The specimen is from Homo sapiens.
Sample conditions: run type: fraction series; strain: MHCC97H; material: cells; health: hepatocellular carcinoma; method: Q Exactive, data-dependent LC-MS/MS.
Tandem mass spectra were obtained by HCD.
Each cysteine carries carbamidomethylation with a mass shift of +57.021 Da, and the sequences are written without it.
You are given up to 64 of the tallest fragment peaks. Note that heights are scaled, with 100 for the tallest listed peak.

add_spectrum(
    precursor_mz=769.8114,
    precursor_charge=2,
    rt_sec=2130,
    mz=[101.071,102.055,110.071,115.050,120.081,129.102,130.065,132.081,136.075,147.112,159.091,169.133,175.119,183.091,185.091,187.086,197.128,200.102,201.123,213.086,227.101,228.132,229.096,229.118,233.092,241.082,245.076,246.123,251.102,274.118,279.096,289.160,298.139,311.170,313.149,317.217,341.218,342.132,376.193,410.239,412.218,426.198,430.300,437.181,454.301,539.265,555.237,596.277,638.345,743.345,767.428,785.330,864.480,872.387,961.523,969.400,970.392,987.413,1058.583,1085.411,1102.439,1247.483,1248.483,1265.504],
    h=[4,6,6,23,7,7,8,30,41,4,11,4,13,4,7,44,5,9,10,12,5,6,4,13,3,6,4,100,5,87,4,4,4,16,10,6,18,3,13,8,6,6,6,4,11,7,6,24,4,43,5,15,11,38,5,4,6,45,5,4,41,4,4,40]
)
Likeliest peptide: SWYDN(deam)EFGYSNR
How sure: 0.99
Lower-ranked matches: none
Modified residues: deamidation on N5
Chemical formula: C69H87N17O24
Monoisotopic mass: 1537.6110 Da
Mass error: -1.8 ppm
Matched intensity: 61%
Cleavages seen: 9 of 11
Species: Homo sapiens
Ion assignments: {"102.055": "imm(E)", "120.081": "imm(F)", "136.075": "imm(Y)", "159.091": "imm(W)", "175.119": "y1", "233.092": "int. YS-H2O", "245.076": "int. N(deam)E", "246.123": "a2", "251.102": "int. YS", "274.118": "b2", "279.096": "int. YD", "289.160": "y2", "376.193": "y3", "437.181": "b3", "596.277": "y5", "743.345": "y6", "872.387": "y7", "969.400": "y8-H2O", "970.392": "y8-NH3", "987.413": "y8", "1085.411": "y9-NH3", "1102.439": "y9", "1247.483": "y10-H2O", "1248.483": "y10-NH3", "1265.504": "y10"}